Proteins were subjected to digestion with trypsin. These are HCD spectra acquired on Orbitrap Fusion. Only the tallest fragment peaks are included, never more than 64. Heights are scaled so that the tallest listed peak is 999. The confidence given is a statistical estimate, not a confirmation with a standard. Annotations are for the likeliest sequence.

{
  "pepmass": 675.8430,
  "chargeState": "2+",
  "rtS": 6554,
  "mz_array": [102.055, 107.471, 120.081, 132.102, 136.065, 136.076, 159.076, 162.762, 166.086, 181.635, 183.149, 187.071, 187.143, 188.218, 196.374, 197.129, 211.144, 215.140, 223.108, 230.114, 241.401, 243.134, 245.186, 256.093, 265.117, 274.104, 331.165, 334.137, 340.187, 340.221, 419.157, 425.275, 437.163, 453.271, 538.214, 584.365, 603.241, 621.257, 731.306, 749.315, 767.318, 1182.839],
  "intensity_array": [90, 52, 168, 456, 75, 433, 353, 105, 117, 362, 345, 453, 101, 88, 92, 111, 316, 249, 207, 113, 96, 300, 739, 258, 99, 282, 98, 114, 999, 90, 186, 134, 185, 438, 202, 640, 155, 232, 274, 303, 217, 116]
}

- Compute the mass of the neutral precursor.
  The m/z less the proton mass (1.00728), all multiplied by 2, is 1349.671 Da.

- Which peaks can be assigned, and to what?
  m/z 132.102: y1 +L
m/z 245.186: y2 +L
m/z 584.365: y5 +PLE
m/z 187.071: b2 +DA
m/z 274.104: b3 +S
m/z 437.163: b4 +Y
m/z 538.214: b5 +T
m/z 767.318: b7 +TQ
m/z 256.093: b3-H2O
m/z 419.157: b4-H2O
m/z 621.257: b6-H2O
m/z 749.315: b7-H2O
m/z 159.076: a2
m/z 183.149: int(PL-CO)
m/z 211.144: int(PL)
m/z 215.140: int(LE-CO)
m/z 230.114: int(TQ)
m/z 243.134: int(LE)
m/z 265.117: int(YT)
m/z 340.187: int(PLE)
m/z 453.271: int(PLEL)
m/z 102.055: Imm-E
m/z 136.076: Imm-Y

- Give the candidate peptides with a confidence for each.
  DASYTTQPLELL (confidence 99%)